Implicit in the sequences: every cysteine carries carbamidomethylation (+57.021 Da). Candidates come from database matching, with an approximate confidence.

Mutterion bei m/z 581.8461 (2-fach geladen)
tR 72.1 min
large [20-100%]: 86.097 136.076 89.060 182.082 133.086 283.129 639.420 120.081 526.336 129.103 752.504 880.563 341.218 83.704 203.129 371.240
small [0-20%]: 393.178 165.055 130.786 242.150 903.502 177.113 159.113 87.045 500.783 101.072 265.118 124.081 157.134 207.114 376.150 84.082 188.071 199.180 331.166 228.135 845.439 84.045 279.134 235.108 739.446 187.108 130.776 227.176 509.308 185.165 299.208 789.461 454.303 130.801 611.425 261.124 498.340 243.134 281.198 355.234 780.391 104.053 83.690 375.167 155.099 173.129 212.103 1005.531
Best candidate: GKINILLQTY
Probability: 99%
Chemical formula: C54H91N13O15
Calculated mass: 1161.6758 Da
Intensity explained: 46%
Bond coverage: 6 of 9
Protein match: Activating signal cointegrator 1 complex subunit 3 (ASCC3, Q8N3C0)
Species: Homo sapiens
Neutral mass: 1161.678 Da
Peaks accounted for: y1 +Y = 182.082, y2 +T = 283.129, b3 +GKI = 299.208, b5 +NI = 526.336, b6 +L = 639.420, b7 +L = 752.504, b8 +Q = 880.563, y2-18 = 265.118, y3-18 = 393.178, b3-18 = 281.198, b5-17 = 509.308, a5 = 498.340, a6 = 611.425, int(INI) = 341.218, int(LLQ) = 355.234, int(INIL) = 454.303, imm. Q-17 = 84.045, imm. K-17 = 84.082, imm. L/I = 86.097, imm. Q = 101.072, imm. Y = 136.076

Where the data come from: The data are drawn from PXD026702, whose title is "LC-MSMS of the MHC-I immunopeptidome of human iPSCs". Material from Homo sapiens was analysed. No digest: the peptides were measured without adding a protease. The mass spectrometer used for acquisition was Q Exactive HF.